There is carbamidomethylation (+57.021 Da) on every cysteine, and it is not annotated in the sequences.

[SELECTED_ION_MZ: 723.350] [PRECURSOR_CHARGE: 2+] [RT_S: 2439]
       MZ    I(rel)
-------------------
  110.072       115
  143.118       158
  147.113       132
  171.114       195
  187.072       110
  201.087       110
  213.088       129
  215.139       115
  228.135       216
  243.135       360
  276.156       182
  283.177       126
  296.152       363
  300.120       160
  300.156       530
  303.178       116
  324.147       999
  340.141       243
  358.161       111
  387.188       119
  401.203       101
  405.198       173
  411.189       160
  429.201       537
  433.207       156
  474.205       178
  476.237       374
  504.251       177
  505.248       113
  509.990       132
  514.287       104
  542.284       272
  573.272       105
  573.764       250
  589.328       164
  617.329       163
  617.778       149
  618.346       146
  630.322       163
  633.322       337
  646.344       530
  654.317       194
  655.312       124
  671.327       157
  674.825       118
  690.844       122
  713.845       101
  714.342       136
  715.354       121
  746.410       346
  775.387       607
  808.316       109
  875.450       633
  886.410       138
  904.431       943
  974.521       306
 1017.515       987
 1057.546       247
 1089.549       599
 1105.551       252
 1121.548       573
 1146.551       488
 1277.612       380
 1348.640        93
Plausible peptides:
1. ADLELEEGLAEEK (good)
Mods: none | Calculated monoisotopic mass: 1444.6933 Da | Intensity explained: 48% | Organism: Homo sapiens | Observed mass: 1444.685 Da
Identified fragments:
147.11 → y1
276.16 → y2
405.20 → y3
476.24 → y4
589.33 → y5
646.34 → y6
775.39 → y7
904.43 → y8
1017.52 → y9
1146.55 → y10
630.32 → y11++
187.07 → b2
300.16 → b3
429.20 → b4
542.28 → b5
671.33 → b6
387.19 → y3-H2O
886.41 → y8-H2O
411.19 → b4-H2O
401.20 → a4
514.29 → a5
143.12 → GL-CO internal
171.11 → GL internal
201.09 → AE internal
215.14 → LE-CO internal
243.14 → LE internal
358.16 → DLE internal

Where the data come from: Taxonomy: Homo sapiens. The experiment used HCD for fragmentation.